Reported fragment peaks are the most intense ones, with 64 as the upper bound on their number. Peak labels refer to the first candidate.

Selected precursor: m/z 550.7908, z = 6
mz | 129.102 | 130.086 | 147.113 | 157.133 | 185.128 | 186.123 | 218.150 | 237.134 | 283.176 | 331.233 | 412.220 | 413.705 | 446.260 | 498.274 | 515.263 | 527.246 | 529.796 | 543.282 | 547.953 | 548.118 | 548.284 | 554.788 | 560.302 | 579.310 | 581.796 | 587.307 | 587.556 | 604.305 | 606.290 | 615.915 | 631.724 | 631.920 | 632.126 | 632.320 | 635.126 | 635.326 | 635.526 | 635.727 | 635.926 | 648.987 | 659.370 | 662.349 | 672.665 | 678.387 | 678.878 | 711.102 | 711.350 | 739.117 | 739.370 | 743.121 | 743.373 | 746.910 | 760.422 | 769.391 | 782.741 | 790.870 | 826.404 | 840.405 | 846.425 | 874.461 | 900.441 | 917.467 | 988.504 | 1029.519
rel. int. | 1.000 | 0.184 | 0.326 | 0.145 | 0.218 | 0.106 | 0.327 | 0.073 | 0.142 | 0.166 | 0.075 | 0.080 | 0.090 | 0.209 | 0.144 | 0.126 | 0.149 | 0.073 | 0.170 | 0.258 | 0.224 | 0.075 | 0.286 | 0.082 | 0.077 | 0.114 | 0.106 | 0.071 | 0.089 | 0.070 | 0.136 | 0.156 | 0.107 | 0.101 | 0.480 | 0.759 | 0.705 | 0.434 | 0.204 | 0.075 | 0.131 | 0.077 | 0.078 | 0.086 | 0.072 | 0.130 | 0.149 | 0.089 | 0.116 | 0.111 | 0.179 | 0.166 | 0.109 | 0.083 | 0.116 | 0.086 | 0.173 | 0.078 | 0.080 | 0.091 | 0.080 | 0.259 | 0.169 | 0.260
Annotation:
* 129.102 = y1-H2O
* 130.086 = y1-NH3
* 147.113 = y1
* 218.150 = y2
* 283.176 = b3
* 331.233 = y3
* 412.220 = int(PGKE)
* 413.705 = b8^2
* 446.260 = y4
* 498.274 = y14^3
* 515.263 = y10^2
* 527.246 = int(PGKED)
* 543.282 = y5-NH3
* 547.953 = precursor-NH3^6
* 548.118 = precursor-NH3^6 isotope
* 548.284 = precursor-NH3^6 2nd isotope
* 554.788 = b11^2
* 560.302 = y5
* 579.310 = y11^2
* 648.987 = b19^3
* 659.370 = y6
* 746.910 = y14^2
* 760.422 = y7
* 782.741 = y23^3
* 826.404 = b8
* 1029.519 = y10
Interpretation: KPGKEDGNKPGKEDGNGVHVVKPGDTVNDIAK (0.99)
Modifications: none
Elemental formula: C140H231N43O49
Calculated mass: 3298.6906 Da
Error: +3.2 ppm
Matched intensity: 45%
Protein: Immunoglobulin G-binding protein A (spa, P38507)
Location: 397-428
Neutral mass: 3298.701 Da
Order not shown by the fragments: K1-G3, K4-N8, P10-G11, K12-V18, P23-D25

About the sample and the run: The proteins underwent trypsin digestion. Dissociation method: HCD.